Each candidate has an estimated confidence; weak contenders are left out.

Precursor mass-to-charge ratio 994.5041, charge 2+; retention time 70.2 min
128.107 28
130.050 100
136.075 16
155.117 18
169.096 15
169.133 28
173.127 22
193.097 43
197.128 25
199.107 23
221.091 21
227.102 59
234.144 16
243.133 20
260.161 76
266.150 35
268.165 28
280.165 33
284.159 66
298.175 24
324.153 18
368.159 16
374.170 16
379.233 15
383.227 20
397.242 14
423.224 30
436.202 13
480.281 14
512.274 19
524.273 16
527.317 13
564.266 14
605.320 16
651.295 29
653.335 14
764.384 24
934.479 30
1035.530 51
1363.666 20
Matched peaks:
234.14	y2 +SK
436.20	y4 +SD
564.27	y5 +Q
651.30	y6 +S
764.38	y7 +L
934.48	y9 +GL
1035.53	y10 +T
1363.67	y13 +DNV
284.16	b2 +[Acetyl]-LQ
383.23	b3 +V
512.27	b4 +E
266.15	b2-H2O
128.11	a1
Likeliest peptide: [Acetyl]-LQVELDNVTGLLSQSDSK
Match confidence: 85%
Could also be: other (15%)
Modifications: acetylation on the N-terminus
Formula: C84H142N22O33
Calculated mass: 1987.0110 Da
Bonds covered: 11 of 17
Neutral mass: 1986.994 Da

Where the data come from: Protein cleavage by trypsin. Acquisition details: instrument Orbitrap Fusion Lumos, fragmentation HCD.